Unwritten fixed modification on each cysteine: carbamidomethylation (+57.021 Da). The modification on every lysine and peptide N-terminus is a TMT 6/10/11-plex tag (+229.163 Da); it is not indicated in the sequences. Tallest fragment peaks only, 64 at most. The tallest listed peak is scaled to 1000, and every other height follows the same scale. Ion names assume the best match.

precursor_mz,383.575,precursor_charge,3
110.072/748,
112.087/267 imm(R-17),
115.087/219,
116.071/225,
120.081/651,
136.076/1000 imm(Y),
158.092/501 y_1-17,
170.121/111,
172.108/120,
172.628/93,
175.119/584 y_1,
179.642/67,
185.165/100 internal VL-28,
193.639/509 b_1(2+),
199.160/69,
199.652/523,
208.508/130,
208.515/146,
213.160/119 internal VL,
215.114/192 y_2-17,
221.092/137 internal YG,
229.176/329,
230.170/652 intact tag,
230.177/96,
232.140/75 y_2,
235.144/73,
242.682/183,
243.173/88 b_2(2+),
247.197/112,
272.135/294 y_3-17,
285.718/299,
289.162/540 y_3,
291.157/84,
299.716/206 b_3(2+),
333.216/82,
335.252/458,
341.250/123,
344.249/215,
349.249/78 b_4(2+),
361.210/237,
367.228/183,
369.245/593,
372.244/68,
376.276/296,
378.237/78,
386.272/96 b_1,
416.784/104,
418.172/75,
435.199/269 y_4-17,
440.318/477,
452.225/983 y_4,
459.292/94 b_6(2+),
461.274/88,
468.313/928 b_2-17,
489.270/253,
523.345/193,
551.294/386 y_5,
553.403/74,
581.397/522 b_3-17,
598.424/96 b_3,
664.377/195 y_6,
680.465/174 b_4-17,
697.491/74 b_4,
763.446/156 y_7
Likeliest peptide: RVLVYGGR
Estimated confidence: firm, 99%
Molecular formula: C49[13C]4H90N15[15N]O12
Calculated monoisotopic mass: 1147.7029 Da
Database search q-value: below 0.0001
From protein: Dihydropteridine reductase (QDPR, P09417)
Position in protein: 12-19
Protein's organism: Homo sapiens
Observed mass: 1147.703 Da

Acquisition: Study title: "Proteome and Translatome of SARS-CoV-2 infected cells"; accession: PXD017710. The biological material was derived from Homo sapiens. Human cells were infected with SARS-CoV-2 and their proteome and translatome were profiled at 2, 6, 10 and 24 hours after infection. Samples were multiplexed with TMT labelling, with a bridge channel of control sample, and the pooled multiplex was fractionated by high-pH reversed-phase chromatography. Recorded for this sample: run type: fraction series; material: cells; fraction: 7. enzyme=trypsin. Tandem mass spectra were obtained on Q Exactive HF by means of HCD fragmentation.